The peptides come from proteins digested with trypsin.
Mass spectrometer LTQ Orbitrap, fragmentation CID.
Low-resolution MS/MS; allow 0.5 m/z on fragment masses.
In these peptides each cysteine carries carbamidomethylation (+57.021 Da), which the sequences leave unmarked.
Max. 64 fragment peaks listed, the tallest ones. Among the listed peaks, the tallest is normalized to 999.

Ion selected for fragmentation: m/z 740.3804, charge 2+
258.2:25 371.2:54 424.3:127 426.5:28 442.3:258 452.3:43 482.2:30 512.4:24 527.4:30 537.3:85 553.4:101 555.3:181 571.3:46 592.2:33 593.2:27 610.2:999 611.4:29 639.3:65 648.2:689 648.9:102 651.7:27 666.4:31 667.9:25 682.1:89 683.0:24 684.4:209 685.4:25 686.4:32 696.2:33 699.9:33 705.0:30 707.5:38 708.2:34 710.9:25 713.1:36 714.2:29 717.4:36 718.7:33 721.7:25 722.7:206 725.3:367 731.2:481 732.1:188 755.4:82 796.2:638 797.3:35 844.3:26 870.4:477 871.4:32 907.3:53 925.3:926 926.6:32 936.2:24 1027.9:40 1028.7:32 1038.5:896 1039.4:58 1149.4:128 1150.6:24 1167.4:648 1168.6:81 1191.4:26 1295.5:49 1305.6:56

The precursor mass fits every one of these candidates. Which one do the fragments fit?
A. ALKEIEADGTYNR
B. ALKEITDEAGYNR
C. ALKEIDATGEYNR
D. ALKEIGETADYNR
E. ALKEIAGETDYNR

Answer: A
Matched ions (b and y): 19 for A, 12 for B, 13 for C, 13 for D and 15 for E.

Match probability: 0.99
Assigned peaks: y5 at 610.2; y8 at 925.3; y9 at 1038.5; y11 2+ at 648.2; y10 at 1167.4; y7 at 796.2; parent-H2O 2+ at 731.2; b8 at 870.4; y6 at 725.3; b4 at 442.3; b6 at 684.4; b5 at 555.3; y10-H2O at 1149.4; b4-H2O at 424.3; y4 at 553.4; b5-H2O at 537.3; b7 at 755.4; y10 isotope at 1168.6; y9 isotope at 1039.4; b12 at 1305.6; y8-H2O at 907.3; y11 at 1295.5; y3 at 452.3; y7 isotope at 797.3; y6-NH3 at 708.2; y5-H2O at 592.2; b8 isotope at 871.4; b6-H2O at 666.4; a5 at 527.4; y12 2+ at 705.0; y5 isotope at 611.4; b6 isotope at 685.4